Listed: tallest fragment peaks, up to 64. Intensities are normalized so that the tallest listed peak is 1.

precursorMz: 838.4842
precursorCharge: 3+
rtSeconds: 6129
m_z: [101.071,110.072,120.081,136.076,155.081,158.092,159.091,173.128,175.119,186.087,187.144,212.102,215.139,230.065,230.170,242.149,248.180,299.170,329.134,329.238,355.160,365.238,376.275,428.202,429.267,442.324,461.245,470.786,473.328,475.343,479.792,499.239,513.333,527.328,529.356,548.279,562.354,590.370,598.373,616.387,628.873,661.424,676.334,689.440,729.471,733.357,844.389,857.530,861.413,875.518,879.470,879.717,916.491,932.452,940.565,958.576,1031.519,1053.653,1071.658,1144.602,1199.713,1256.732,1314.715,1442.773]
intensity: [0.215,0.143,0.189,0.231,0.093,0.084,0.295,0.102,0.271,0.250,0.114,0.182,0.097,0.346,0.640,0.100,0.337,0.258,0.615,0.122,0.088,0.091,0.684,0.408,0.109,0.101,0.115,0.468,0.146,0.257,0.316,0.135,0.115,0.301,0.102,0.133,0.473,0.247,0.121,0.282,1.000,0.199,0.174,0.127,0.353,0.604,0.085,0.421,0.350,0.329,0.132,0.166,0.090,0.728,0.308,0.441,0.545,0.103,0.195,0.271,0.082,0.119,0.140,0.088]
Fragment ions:
mz,ion
175.119,y1 +R
461.245,y4 +SQA
548.279,y5 +S
676.334,y7 +GA
733.357,y8 +G
861.413,y9 +Q
932.452,y10 +A
1031.519,y11 +V
1144.602,y12 +L
1314.715,y14 +GL
1442.773,y15 +Q
329.238,b1 +(tmt)-V
442.324,b2 +L
529.356,b3 +S
616.387,b4 +S
729.471,b5 +L
857.530,b6 +Q
958.576,b7 +T
1071.658,b8 +I
1199.713,b9 +Q
1256.732,b10 +G
158.092,y1-NH3
844.389,y9-NH3
598.373,b4-H2O
940.565,b7-H2O
1053.653,b8-H2O
186.087,int. GGA
299.170,int. IQG
101.071,Imm-Q
230.170,tag ion
Assignment: (tmt)-VLSSLQTIQGLLVAQGGASSQAR
Probability correct: 90%
Theoretical neutral mass: 2512.4176 Da; Bond coverage: 19 of 22; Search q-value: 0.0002; Measured neutral mass: 2512.431 Da; Stretches of unproven order: G17-A18, S20-A22

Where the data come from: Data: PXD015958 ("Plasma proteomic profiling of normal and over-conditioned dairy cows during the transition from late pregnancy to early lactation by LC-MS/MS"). The sample material stems from Bos taurus. The peptides result from digestion with trypsin. Data were collected on Q Exactive Plus.